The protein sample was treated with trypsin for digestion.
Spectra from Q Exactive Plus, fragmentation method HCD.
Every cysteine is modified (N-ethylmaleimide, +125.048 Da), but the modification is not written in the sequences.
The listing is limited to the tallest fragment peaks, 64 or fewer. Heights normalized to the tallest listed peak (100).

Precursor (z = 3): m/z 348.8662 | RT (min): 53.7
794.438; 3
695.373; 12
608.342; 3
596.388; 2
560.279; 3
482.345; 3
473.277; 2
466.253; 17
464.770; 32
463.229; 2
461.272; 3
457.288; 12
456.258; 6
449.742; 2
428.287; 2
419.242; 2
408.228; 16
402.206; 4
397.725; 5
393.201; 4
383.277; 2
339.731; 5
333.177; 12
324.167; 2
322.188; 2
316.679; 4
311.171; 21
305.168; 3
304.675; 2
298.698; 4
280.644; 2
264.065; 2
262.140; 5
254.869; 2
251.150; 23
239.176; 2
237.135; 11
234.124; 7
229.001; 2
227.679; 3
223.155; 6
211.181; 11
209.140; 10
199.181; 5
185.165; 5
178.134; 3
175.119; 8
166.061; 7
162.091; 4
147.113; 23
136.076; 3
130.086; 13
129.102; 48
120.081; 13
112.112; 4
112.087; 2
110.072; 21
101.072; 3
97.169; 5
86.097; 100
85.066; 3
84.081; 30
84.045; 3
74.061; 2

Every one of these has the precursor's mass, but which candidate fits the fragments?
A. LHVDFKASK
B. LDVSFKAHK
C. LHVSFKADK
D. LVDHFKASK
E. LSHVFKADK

Candidate C, LHVSFKADK. b and y ions matched in the spectrum: 8 for A, 4 for B, 13 for C, 4 for D and 9 for E.

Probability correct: 0.99
What each peak is: imm(L/I) at 86.097; y1-H2O at 129.102; imm(K-NH3) at 84.081; y1 at 147.113; b2 at 251.150; imm(H) at 110.072; y8+++ at 311.171; y8++ at 466.253; imm(F) at 120.081; y1-NH3 at 130.086; y3 at 333.177; y6 at 695.373; int(HV) at 237.135; int(HV-CO) at 209.140; a2 at 223.155; y7++ at 397.725; y2 at 262.140; y4 at 461.272; y5 at 608.342; y7 at 794.438; y5++ at 304.675; b4-H2O at 419.242; b8++ at 449.742; y1++ at 74.061; int(HVS) at 324.167